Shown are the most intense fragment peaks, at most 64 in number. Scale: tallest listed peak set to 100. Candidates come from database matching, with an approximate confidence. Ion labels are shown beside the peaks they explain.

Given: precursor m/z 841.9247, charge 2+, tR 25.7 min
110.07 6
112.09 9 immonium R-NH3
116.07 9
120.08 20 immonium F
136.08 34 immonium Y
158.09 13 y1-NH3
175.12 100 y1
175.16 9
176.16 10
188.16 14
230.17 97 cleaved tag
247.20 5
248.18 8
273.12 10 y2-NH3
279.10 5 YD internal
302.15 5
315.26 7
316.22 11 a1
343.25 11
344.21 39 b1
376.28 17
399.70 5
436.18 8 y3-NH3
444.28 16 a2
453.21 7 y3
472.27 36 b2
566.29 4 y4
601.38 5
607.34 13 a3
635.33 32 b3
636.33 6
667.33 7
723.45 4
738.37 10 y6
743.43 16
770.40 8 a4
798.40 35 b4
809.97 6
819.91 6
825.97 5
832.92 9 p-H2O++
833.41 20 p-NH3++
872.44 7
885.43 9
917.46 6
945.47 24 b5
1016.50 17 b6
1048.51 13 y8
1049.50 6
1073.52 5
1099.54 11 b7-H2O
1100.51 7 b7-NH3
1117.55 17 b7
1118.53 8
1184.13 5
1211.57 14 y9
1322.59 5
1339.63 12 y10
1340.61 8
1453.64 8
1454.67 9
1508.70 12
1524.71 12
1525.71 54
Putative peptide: [TMT6plex]-NQYYFATLYDR
Certainty: 0.99
Modified residues: a TMT 6/10/11-plex tag on the N-terminus; Formula: C76[13C]4H112N17[15N]O22; Monoisotopic mass: 1681.8303 Da; Intensity explained: 67%; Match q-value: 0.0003

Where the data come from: The origin of the sample is Gallus gallus. Conditions of this sample: strain: specific-pathogen-free chicken; material: bursa of Fabricius; fraction: 8. The digesting enzyme was trypsin. Precursors were fragmented using HCD; instrument: Q Exactive Plus.